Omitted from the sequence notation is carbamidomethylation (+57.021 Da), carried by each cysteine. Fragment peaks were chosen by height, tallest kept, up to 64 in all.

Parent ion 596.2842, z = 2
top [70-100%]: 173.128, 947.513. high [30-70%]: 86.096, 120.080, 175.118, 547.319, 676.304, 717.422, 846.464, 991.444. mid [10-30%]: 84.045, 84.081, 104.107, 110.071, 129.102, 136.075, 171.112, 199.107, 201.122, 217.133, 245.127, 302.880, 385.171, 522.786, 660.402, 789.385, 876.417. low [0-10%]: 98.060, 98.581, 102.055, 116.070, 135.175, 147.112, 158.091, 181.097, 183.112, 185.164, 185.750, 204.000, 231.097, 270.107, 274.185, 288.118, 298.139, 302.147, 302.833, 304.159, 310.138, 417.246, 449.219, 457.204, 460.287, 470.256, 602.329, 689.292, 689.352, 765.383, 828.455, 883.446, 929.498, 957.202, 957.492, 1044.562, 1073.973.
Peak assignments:
a2: 173.128
immonium L/I: 86.096
y5: 676.304
y1: 175.118
y8: 991.444
b2: 201.122
y7: 876.417
b4-18: 385.171
y6: 789.385
immonium E-18: 84.045
b3-18: 298.139
y1-17: 158.091
b2-18: 183.112
y2: 304.159
immonium E: 102.055
Candidate sequences:
1. SLDSLGWEER	99%
Chemical formula: C51H78N14O19
Intensity explained: 37%
Backbone bonds with an ion: 6 of 9
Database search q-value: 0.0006
Protein: 4'-phosphopantetheine phosphatase (Pank4, Q80YV4)
Location: 544-553
Measured neutral mass: 1190.554 Da
Likely also present: FPTEGLSSVVR, charge 2, m/z 596.32; its peaks: b2 245.127, y2 274.185, y4 460.287, y5 547.319, y6 660.402, y7 717.422, y8 846.464, y9 947.513, y10 1044.562

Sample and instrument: The sample was sourced from Mus musculus. Sample conditions: genotype: wild type; treatment: anti-DBT antibody pull-down. Enzyme: trypsin. The instrument in this experiment was Q Exactive; ions were fragmented by HCD.